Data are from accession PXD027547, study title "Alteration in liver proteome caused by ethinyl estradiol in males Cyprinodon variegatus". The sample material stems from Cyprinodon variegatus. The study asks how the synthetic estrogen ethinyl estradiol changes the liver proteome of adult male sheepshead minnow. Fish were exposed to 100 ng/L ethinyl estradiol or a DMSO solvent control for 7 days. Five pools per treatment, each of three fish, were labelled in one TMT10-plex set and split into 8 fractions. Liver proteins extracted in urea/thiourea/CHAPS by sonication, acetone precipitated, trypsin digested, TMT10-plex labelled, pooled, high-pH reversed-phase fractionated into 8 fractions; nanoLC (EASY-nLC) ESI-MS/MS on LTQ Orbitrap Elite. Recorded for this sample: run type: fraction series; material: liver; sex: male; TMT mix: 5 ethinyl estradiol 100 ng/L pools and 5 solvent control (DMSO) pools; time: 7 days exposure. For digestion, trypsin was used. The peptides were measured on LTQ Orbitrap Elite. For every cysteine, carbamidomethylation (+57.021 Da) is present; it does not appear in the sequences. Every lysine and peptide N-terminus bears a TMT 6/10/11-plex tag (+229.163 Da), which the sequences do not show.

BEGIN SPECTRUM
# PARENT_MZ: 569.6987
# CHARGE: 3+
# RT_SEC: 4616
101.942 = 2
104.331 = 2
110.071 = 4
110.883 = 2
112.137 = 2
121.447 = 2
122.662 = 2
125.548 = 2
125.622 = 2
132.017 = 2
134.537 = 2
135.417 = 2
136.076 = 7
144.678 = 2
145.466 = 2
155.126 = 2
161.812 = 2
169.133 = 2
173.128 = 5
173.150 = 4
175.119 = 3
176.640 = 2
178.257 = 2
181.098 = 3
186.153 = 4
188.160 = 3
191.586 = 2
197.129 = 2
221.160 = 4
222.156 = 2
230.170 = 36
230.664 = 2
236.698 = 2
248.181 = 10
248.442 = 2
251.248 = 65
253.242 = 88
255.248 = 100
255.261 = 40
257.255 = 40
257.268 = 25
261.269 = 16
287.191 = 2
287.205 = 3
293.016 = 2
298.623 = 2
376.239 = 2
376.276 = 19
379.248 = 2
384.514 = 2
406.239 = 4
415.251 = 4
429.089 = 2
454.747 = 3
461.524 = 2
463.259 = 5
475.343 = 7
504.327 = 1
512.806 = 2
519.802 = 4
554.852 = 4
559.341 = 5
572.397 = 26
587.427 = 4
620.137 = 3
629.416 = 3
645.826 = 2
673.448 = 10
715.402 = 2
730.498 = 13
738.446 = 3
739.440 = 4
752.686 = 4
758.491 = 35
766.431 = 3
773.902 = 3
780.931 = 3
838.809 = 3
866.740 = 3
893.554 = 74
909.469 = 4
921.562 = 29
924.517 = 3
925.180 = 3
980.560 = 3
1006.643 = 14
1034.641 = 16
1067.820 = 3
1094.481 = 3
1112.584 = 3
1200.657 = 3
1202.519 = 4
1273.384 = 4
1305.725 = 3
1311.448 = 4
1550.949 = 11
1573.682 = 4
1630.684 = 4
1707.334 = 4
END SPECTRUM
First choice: KGNYITPVK
Reliability: 0.99
PTMs: only the fixed ones | Elemental formula: C71[13C]12H138N15[15N]3O19 | Theoretical neutral mass: 1706.0699 Da | Matched intensity: 25% | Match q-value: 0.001 | Protein match: Pro-cathepsin H (A0A3Q2EBH0) | Location: 117-125 | Taxon: Cyprinodon variegatus | Order taken from the database: G2-N3
Matched peaks: 230.17 [whole tag]; 758.49 [b3]; 921.56 [b4]; 572.40 [y3]; 376.28 [y1]; 1034.64 [b5]; 1006.64 [a5]; 730.50 [a3]; 673.45 [y4]; 475.34 [y2]; 136.08 [Imm-Y]; 559.34 [b6-H2O++]; 587.43 [b1]